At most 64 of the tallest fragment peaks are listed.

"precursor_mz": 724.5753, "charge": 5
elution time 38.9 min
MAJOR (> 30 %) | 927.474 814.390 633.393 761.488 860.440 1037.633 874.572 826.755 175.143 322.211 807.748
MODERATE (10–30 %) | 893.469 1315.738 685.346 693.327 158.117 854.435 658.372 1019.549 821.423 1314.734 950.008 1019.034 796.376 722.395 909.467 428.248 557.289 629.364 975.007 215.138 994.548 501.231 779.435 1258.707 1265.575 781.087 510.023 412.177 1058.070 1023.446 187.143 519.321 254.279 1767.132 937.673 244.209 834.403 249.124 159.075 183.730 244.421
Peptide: unidentified

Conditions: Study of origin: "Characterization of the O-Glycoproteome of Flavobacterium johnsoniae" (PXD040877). The sample comes from Flavobacterium johnsoniae UW101. Recorded for this sample: strain: UW101; material: soluble fraction; extract: SDS-PAGE gel bands, trypsin digest. Enzyme: trypsin. Mass spectrometer used: Orbitrap Fusion Lumos.